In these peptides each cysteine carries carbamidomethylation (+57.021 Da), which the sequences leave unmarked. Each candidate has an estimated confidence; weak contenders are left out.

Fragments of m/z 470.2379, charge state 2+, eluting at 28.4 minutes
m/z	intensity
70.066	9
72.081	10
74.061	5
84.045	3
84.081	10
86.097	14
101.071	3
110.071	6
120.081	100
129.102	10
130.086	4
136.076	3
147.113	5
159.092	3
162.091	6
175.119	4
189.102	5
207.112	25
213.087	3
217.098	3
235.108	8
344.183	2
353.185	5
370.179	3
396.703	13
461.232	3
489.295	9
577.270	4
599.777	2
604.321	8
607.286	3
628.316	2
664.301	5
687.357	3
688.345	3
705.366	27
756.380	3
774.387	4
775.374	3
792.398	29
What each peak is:
74.061: imm. T
84.081: imm. K-NH3
120.081: imm. F
129.102: y1-H2O
130.086: y1-NH3
147.113: y1
159.092: imm. W
207.112: a2
217.098: b2-H2O
235.108: b2
344.183: y5-H2O 2+
353.185: y5 2+
396.703: y6 2+
461.232: prec-H2O 2+
489.295: y3
604.321: y4
607.286: b5
687.357: y5-H2O
688.345: y5-NH3
705.366: y5
774.387: y6-H2O
775.374: y6-NH3
792.398: y6
Proposed peptide: FSTDRWK - very strong
Mods: none
Calculated mass: 938.4610 Da
Bonds covered: 6 of 6
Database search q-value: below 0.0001
Protein: Transaldolase (tal, A0A9R0NVB3)
Species: Amycolatopsis mediterranei
Order not fixed by the main ion series: none

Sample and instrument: Sample species: Amycolatopsis mediterranei S699. Recorded for this sample: material: cells. Protease for the digest: trypsin. Spectra from Q Exactive.